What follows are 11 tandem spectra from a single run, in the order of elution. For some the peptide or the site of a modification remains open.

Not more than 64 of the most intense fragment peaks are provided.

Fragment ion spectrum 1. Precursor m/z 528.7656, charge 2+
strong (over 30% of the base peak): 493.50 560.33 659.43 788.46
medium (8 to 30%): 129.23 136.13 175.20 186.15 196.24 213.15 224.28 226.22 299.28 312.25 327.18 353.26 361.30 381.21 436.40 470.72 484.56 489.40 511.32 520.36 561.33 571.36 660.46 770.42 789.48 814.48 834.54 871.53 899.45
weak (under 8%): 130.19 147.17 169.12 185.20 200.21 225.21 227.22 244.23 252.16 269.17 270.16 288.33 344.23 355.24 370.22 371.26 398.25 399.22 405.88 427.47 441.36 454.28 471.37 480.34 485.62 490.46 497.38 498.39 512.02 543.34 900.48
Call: ANT[Dehydrated]EVAQWR (confidence 80%); else ANTE[Dehydrated]VAQWR (confidence 10%)
Too few site-determining ions to place the modification firmly.
Precursor neutral mass: 1055.517 Da
Peaks accounted for, assuming the first: b2-NH3+ at 169.12, y1+ at 175.20, b2+ at 186.15, b3-NH3+ at 252.16, b3+ at 269.17, y2-NH3+ at 344.23, y2+ at 361.30, a4+ at 370.22, b4-NH3+ at 381.21, b4+ at 398.25, y7++ at 436.40, y3-H2O+ at 471.37, b5-NH3+ at 480.34, y3+ at 489.40, y3+ isotope at 490.46, y8++ at 493.50, b5+ at 497.38, y4-NH3+ at 543.34, y4+ at 560.33, y4+ isotope at 561.33, y5+ at 659.43, y5+ isotope at 660.46, y6-H2O+ at 770.42, y6+ at 788.46, y6+ isotope at 789.48, y7+ at 871.53

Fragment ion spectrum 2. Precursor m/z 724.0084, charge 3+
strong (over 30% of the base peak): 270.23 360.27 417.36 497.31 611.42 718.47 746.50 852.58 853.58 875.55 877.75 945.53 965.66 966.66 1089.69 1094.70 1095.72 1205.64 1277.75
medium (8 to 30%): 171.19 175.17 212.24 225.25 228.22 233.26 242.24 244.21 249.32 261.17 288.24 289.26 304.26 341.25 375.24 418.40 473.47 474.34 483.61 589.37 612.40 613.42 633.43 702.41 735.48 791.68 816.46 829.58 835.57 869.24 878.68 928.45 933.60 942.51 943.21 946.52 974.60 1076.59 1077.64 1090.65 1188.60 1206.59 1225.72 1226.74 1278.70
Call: [Formyl]-KMEGDLNEMEIQLNHANR (confidence 80%); else something else (confidence 20%)
Precursor neutral mass: 2169.003 Da
Peaks accounted for: y1+ at 175.17, y4++ at 249.32, b2-H2O+ at 270.23, b2+ at 288.24, y2+ at 289.26, y3+ at 360.27, b3+ at 417.36, b8++ at 473.47, b4+ at 474.34, y8++ at 483.61, y4+ at 497.31, b5+ at 589.37, y5+ at 611.42, y5+ isotope at 612.40, b6+ at 702.41, parent-H2O+++ at 718.47, y13++ at 791.68, b7+ at 816.46, y7-NH3+ at 835.57, y7+ at 852.58, y7+ isotope at 853.58, y15++ at 877.75, b8-NH3+ at 928.45, b8+ at 945.53, b8+ isotope at 946.52, y8+ at 965.66, y8+ isotope at 966.66, b9+ at 1076.59, y9-NH3+ at 1077.64, y9+ at 1094.70, y9+ isotope at 1095.72, b10-NH3+ at 1188.60, b10+ at 1205.64, b10+ isotope at 1206.59, y10+ at 1225.72, y10+ isotope at 1226.74

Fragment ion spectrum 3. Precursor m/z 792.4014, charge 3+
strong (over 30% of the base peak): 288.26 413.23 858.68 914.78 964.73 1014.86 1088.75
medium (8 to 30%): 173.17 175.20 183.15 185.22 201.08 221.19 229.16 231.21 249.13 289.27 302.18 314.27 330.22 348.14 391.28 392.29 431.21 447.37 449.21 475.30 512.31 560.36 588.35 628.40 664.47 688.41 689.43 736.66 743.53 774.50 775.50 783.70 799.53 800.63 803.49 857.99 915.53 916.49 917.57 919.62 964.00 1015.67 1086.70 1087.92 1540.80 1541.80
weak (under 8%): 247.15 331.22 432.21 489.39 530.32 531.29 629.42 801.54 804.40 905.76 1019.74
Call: EAFTVIDQNRDGIIDK[Formyl]EDLR (confidence 80%); else something else (confidence 20%)
Precursor neutral mass: 2374.182 Da
Peaks accounted for: a2+ at 173.17, y1+ at 175.20, b2-H2O+ at 183.15, b2+ at 201.08, y2+ at 288.26, b3-H2O+ at 330.22, b3+ at 348.14, b4-H2O+ at 431.21, b4-H2O+ isotope at 432.21, b4+ at 449.21, b5-H2O+ at 530.32, b5-NH3+ at 531.29, y5+ at 688.41, y5+ isotope at 689.43, y12++ at 736.66, y13++ at 800.63, y6+ at 803.49, y6+ isotope at 804.40, y14++ at 857.99, y15++ at 914.78, y7+ at 916.49, y7+ isotope at 917.57, y16++ at 964.00, y17++ at 1014.86, y9+ at 1086.70, y18++ at 1087.92

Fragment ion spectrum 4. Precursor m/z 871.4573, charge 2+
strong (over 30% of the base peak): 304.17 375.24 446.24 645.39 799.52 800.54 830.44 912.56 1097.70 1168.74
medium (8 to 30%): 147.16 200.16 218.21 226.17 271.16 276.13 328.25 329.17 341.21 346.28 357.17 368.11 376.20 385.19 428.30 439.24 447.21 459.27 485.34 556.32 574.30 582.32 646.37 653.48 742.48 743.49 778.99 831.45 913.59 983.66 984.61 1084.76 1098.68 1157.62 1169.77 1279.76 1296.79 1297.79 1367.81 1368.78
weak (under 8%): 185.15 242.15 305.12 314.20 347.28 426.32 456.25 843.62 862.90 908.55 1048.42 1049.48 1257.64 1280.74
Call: [Formyl]-QFAAQANAIGPWIQAK (confidence 90%)
Precursor error: +3.0 ppm
Precursor neutral mass: 1740.900 Da
Peaks accounted for: y1+ at 147.16, y2-H2O+ at 200.16, y2+ at 218.21, a2+ at 276.13, b2+ at 304.17, y3-H2O+ at 328.25, y3-NH3+ at 329.17, y3+ at 346.28, b3-H2O+ at 357.17, b3+ at 375.24, b3+ isotope at 376.20, b4-H2O+ at 428.30, b4+ at 446.24, b4+ isotope at 447.21, y4+ at 459.27, b5-H2O+ at 556.32, b5+ at 574.30, y5+ or b6+ at 645.39, y6+ at 742.48, y6+ isotope at 743.49, y7+ at 799.52, y7+ isotope at 800.54, b8+ at 830.44, b8+ isotope at 831.45, y8+ at 912.56, y8+ isotope at 913.59, y9+ at 983.66, y9+ isotope at 984.61, y10+ at 1097.70, y10+ isotope at 1098.68, y11+ at 1168.74, y11+ isotope at 1169.77, y12-NH3+ at 1279.76, y12-NH3+ isotope at 1280.74, y12+ at 1296.79, y12+ isotope at 1297.79, y13+ at 1367.81, y13+ isotope at 1368.78

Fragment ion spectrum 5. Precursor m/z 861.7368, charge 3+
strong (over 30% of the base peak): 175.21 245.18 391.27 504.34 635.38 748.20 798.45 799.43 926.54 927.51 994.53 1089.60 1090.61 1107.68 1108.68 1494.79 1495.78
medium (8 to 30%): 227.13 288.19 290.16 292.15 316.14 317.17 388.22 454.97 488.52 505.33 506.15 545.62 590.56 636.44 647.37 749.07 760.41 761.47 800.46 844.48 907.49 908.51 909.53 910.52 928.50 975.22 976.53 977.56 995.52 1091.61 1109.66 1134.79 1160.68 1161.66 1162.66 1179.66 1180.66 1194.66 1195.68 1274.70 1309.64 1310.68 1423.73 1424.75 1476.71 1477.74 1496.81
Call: S[Formyl]EAPPHIFSISDNAYQYMLTDR (confidence 45%); else [Formyl]-SEAPPHIFSISDNAYQYMLTDR (confidence 25%); else something else (confidence 30%)
Too few site-determining ions to place the modification firmly.
Precursor neutral mass: 2582.189 Da
Peaks accounted for, assuming the first: y1+ at 175.21, b2-H2O+ at 227.13, b2+ at 245.18, a3+ at 288.19, y2+ at 290.16, b3+ at 316.14, y3+ at 391.27, y4+ at 504.34, y4+ isotope at 505.33, y5+ at 635.38, y5+ isotope at 636.44, b6+ at 647.37, b14++ at 748.20, b7+ at 760.41, b7+ isotope at 761.47, y6+ at 798.45, y6+ isotope at 799.43, b8+ at 907.49, y7-NH3+ at 909.53, y7-NH3+ isotope at 910.52, y7+ at 926.54, y7+ isotope at 927.51, b17++ at 975.22, b9-H2O+ at 976.53, b9-H2O+ isotope at 977.56, b9+ at 994.53, b9+ isotope at 995.52, y8+ at 1089.60, y8+ isotope at 1090.61, b10+ at 1107.68, y19++ at 1134.79, y9+ at 1160.68, y9+ isotope at 1161.66, b11+ at 1194.66, b11+ isotope at 1195.68, y10+ at 1274.70, b12+ at 1309.64, b12+ isotope at 1310.68, b13+ at 1423.73, b13+ isotope at 1424.75, y12+ at 1476.71, b14-NH3+ at 1477.74, b14+ at 1494.79, b14+ isotope at 1495.78

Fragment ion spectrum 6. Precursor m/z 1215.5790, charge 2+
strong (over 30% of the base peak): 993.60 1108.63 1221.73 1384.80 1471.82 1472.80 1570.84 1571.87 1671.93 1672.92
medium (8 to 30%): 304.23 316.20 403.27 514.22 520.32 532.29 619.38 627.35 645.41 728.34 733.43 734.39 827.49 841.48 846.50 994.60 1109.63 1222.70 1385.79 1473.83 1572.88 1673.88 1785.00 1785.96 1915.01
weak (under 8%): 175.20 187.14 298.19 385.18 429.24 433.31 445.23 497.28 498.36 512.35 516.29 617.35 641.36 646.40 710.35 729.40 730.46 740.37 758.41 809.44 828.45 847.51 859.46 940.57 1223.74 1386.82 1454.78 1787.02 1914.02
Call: ISEGEELTVSYIDFLNVSEER via the M+1 peak (confidence 35%); else ISEGEELTVSYIDFLN[Deamidated]VSEER (confidence 15%); else something else (confidence 50%)
Either deamidation, or the instrument picked a heavier isotope.
Precursor neutral mass: 2429.143 Da (M+1 peak)
Peaks accounted for, assuming the first: y1+ at 175.20, y2+ at 304.23, y3+ at 433.31, b5-H2O+ at 498.36, b5+ at 516.29, y4+ at 520.32, a6+ at 617.35, y5+ at 619.38, b6-H2O+ at 627.35, b6+ at 645.41, b6+ isotope at 646.40, y6+ at 733.43, y6+ isotope at 734.39, b7-H2O+ at 740.37, b7+ at 758.41, y14-H2O++ at 827.49, b8-H2O+ at 841.48, y7+ at 846.50, y7+ isotope at 847.51, b8+ at 859.46, b9-H2O+ at 940.57, y8+ at 993.60, y8+ isotope at 994.60, y9+ at 1108.63, y9+ isotope at 1109.63, y10+ at 1221.73, y10+ isotope at 1222.70, y11+ at 1384.80, y11+ isotope at 1385.79, y12-NH3+ at 1454.78, y12+ at 1471.82, y12+ isotope at 1472.80, y13+ at 1570.84, y13+ isotope at 1571.87, y14+ at 1671.93, y14+ isotope at 1672.92, y15+ at 1785.00, y15+ isotope at 1785.96, y16+ at 1914.02

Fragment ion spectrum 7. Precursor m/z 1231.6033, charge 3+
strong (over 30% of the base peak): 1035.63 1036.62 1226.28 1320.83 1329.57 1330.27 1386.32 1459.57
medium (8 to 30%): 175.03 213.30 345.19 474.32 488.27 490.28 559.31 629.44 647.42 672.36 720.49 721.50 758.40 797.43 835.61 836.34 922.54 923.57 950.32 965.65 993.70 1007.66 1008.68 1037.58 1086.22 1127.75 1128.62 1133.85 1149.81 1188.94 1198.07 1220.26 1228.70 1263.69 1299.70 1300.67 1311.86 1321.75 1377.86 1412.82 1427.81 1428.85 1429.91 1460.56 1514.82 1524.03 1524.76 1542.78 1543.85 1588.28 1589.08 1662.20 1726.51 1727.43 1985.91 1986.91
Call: KIEFEQFLPMMQAISN[Deamidated]NKDQATYEDFVEGLR (confidence 35%); else KIEFEQFLPMMQAISNN[Deamidated]KDQATYEDFVEGLR (confidence 25%); else KIEFEQFLPMMQAISNNKDQ[Deamidated]ATYEDFVEGLR (confidence 20%); else something else (confidence 20%)
Too few site-determining ions to place the modification firmly.
Precursor neutral mass: 3691.788 Da
Peaks accounted for, assuming the first: y3+ at 345.19, y4+ at 474.32, b5-H2O+ at 629.44, b5+ at 647.42, y6+ at 720.49, y6+ isotope at 721.50, b6-NH3+ at 758.40, b13++ at 797.43, y7+ at 835.61, b7+ at 922.54, y16++ at 950.32, a8+ at 1007.66, b8+ at 1035.63, y19++ at 1086.22, y9+ at 1127.75, b19++ at 1133.85, b20++ at 1198.07, y10+ at 1228.70, b10+ at 1263.69, y11+ at 1299.70, y11+ isotope at 1300.67, y23-H2O++ at 1320.83, y23++ at 1329.57, y24++ at 1386.32, y12+ at 1427.81, y12+ isotope at 1428.85, y25++ at 1459.57, y26-H2O++ at 1514.82, y26++ at 1524.03, y13-H2O+ at 1524.76, y13+ at 1542.78, y13+ isotope at 1543.85, y27++ at 1588.28, y28++ at 1662.20, y29++ at 1726.51, y17+ at 1986.91

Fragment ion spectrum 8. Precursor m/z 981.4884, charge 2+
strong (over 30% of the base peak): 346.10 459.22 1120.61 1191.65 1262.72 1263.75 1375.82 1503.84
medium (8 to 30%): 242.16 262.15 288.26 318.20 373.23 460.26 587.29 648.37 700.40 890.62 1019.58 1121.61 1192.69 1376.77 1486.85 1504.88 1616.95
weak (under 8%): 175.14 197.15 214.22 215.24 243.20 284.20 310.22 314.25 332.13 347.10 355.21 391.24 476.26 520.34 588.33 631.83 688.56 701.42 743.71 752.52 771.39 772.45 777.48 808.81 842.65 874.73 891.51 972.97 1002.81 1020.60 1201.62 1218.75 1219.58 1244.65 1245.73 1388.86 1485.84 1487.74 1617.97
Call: [Formyl]-SVMLQIAATELEKEESR (confidence 90%)
Precursor error: -7.8 ppm
Precursor neutral mass: 1960.962 Da
Peaks accounted for: y1+ at 175.14, b2-H2O+ at 197.15, b2+ at 215.24, y2+ at 262.15, a3+ at 318.20, b3+ at 346.10, y3-H2O+ at 373.23, y3+ at 391.24, b4+ at 459.22, b4+ isotope at 460.26, y4+ at 520.34, b5+ at 587.29, b5+ isotope at 588.33, y11++ at 631.83, y5+ at 648.37, y12++ at 688.56, b6+ at 700.40, b6+ isotope at 701.42, y13++ at 752.52, b7+ at 771.39, b7+ isotope at 772.45, y6+ at 777.48, b8+ at 842.65, y15++ at 874.73, y7+ at 890.62, y7+ isotope at 891.51, y8+ at 1019.58, y8+ isotope at 1020.60, y9+ at 1120.61, y9+ isotope at 1121.61, y10+ at 1191.65, y10+ isotope at 1192.69, y11-H2O+ at 1244.65, y11+ at 1262.72, y11+ isotope at 1263.75, y12+ at 1375.82, y12+ isotope at 1376.77, y13-H2O+ at 1485.84, y13-NH3+ at 1486.85, y13-NH3+ isotope at 1487.74, y13+ at 1503.84, y13+ isotope at 1504.88, y14+ at 1616.95, y14+ isotope at 1617.97

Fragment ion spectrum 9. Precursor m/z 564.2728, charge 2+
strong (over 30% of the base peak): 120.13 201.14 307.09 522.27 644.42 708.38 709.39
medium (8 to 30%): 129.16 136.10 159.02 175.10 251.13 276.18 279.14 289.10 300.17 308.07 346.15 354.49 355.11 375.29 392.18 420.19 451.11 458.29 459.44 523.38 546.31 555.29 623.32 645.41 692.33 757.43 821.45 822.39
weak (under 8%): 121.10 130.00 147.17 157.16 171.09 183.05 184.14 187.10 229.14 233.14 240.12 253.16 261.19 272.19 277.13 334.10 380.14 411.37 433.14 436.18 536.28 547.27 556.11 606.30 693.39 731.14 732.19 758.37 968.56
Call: [Formyl]-MFLWM[Oxidation]VTR (confidence 80%); else something else (confidence 20%)
Precursor neutral mass: 1126.531 Da
Peaks accounted for: imm(F) at 120.13, y1-H2O+ at 157.16, imm(W) at 159.02, y1+ at 175.10, y2+ at 276.18, a2+ at 279.14, b2-H2O+ at 289.10, b2+ at 307.09, y3+ at 375.29, a3+ at 392.18, y6++ at 411.37, b3+ at 420.19, y4+ at 522.27, y4+ isotope at 523.38, parent-H2O++ at 555.29, b4+ at 606.30, y5+ at 708.38, y5+ isotope at 709.39, y6+ at 821.45, y6+ isotope at 822.39, y7+ at 968.56

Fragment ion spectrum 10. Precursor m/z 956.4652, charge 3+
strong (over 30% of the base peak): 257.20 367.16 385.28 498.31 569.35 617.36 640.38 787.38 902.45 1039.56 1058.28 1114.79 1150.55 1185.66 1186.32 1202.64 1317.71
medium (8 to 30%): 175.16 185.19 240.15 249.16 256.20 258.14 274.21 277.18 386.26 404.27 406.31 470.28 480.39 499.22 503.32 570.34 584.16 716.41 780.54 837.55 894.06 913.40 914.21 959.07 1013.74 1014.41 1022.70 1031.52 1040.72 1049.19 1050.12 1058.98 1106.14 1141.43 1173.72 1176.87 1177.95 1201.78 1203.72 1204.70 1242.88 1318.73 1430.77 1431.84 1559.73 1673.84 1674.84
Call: [Formyl]-VEQIAAIAQELNELDYHDAVNVNDR (confidence 80%); else something else (confidence 20%)
Precursor neutral mass: 2866.374 Da
Peaks accounted for: y1+ at 175.16, b2+ at 257.20, b3-H2O+ at 367.16, b3+ at 385.28, y3+ at 404.27, a4+ at 470.28, b4-H2O+ at 480.39, b4+ at 498.31, b4+ isotope at 499.22, y4+ at 503.32, b5+ at 569.35, b5+ isotope at 570.34, y5+ at 617.36, b6+ at 640.38, y6+ at 716.41, y13++ at 780.54, y7+ at 787.38, y14++ at 837.55, y15++ at 894.06, y8+ at 902.45, y24+++ at 914.21, y17-H2O++ at 1013.74, y17++ at 1022.70, y9+ at 1039.56, y9+ isotope at 1040.72, y18-H2O++ at 1049.19, y18++ at 1058.28, y19++ at 1114.79, y21++ at 1185.66, y10+ at 1202.64, y10+ isotope at 1203.72, y11+ at 1317.71, y11+ isotope at 1318.73, y12+ at 1430.77, y12+ isotope at 1431.84, y13+ at 1559.73, y14+ at 1673.84, y14+ isotope at 1674.84

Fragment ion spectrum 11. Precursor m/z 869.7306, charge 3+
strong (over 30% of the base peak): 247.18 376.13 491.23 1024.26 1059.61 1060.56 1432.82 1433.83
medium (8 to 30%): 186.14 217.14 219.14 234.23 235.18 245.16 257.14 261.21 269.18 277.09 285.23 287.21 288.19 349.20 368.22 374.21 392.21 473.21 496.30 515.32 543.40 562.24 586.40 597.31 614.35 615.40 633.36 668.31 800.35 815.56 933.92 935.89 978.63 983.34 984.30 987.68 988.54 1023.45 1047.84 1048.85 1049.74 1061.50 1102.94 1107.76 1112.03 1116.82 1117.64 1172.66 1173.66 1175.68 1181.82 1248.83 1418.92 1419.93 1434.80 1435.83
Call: [Formyl]-AFEDAAEEFHPYIPFFATFDSK (confidence 85%); else something else (confidence 15%)
Precursor error: +2.2 ppm
Precursor neutral mass: 2606.170 Da
Peaks accounted for: y2-NH3+ at 217.14, a2+ at 219.14, y2+ at 234.23, b2+ at 247.18, y3+ at 349.20, b3+ at 376.13, b4-H2O+ at 473.21, b4+ at 491.23, y4+ at 496.30, b5+ at 562.24, y5+ at 597.31, b6+ at 633.36, y6+ or y11++ at 668.31, y7+ at 815.56, y17++ at 1023.45, y9+ at 1059.61, y9+ isotope at 1060.56, y19-H2O++ at 1107.76, y19++ at 1116.82, y10+ at 1172.66, y12+ at 1432.82, y12+ isotope at 1433.83

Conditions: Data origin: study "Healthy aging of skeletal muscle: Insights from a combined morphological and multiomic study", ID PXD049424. Source species: Homo sapiens. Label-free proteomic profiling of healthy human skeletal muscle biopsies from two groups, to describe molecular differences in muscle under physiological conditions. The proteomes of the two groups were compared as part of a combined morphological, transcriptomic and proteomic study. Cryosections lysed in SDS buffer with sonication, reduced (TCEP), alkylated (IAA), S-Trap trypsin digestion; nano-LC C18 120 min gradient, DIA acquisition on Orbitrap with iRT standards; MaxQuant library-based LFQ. Recorded for this sample: material: skeletal muscle biopsy; clinical group: healthy (no neuromuscular disorder); extract: whole tissue protein lysate, tryptic digest. The peptides result from digestion with trypsin. Fragmentation by HCD; spectra measured on Orbitrap Fusion Lumos. Fragment tolerance: 0.5 m/z.